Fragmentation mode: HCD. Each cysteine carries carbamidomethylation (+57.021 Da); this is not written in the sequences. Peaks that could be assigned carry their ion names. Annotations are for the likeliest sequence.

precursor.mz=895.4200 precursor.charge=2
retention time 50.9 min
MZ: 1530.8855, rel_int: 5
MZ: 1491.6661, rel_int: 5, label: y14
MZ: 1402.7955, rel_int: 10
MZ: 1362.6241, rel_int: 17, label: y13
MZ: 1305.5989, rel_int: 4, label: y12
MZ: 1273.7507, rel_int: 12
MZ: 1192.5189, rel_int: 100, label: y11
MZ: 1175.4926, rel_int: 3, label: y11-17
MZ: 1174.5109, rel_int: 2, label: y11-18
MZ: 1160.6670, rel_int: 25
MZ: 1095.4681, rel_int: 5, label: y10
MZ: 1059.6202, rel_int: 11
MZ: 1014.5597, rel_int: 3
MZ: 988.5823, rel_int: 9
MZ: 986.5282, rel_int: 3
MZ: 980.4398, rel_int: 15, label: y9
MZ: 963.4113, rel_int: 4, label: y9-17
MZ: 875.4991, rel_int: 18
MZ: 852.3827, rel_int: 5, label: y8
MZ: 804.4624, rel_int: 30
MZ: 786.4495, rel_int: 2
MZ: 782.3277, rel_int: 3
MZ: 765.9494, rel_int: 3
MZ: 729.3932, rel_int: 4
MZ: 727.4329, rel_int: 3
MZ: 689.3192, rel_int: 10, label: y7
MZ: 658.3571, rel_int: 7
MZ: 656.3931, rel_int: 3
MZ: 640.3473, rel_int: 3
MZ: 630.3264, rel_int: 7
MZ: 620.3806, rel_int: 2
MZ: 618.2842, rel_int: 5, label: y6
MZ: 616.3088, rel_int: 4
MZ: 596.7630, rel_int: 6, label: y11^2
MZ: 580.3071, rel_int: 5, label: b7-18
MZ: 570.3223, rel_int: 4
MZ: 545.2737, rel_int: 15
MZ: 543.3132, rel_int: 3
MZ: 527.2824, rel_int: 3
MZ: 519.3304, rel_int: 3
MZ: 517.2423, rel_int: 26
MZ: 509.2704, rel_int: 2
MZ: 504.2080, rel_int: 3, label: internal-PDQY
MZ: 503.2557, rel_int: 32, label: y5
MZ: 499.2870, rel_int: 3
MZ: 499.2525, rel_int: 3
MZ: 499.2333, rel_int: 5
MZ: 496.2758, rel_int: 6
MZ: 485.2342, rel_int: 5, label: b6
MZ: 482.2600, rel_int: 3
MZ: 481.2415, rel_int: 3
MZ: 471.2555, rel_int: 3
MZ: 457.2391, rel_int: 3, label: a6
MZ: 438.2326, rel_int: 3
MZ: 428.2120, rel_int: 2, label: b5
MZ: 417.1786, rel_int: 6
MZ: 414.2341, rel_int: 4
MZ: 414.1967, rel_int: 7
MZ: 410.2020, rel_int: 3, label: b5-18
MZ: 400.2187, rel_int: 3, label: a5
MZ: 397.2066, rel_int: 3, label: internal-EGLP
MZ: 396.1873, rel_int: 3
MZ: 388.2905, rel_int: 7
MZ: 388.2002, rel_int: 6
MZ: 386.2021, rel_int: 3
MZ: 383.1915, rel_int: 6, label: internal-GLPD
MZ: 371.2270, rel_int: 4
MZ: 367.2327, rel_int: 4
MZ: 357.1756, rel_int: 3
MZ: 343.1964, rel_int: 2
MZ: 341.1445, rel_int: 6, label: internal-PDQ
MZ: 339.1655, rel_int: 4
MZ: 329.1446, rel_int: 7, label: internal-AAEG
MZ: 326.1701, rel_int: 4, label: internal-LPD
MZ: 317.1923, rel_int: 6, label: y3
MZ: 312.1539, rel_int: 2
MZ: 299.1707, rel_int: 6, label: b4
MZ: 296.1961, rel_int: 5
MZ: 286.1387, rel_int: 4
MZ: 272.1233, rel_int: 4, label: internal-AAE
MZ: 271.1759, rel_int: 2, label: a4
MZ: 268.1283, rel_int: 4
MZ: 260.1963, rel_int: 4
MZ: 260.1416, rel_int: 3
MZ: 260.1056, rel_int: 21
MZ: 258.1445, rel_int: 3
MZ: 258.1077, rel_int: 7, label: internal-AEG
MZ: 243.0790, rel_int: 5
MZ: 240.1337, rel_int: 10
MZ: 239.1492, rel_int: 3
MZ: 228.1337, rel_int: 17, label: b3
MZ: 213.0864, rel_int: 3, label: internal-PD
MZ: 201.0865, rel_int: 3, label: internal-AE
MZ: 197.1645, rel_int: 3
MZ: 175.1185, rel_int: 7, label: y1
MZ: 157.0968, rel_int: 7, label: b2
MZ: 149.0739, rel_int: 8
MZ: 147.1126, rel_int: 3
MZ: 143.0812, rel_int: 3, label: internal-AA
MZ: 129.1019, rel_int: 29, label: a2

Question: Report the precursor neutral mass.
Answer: The neutral mass is 1788.825 Da, from (m/z − 1.00728) × 2.

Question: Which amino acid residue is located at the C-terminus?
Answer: Arginine, R.

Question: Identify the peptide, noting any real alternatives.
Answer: GVAAEGLPDQYADGEAAR
P(correct): 99%

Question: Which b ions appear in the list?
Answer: b2, b3, b4, b5 and b6.

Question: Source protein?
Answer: Glycine N-methyltransferase (GNMT, Q14749), residues 12 to 29.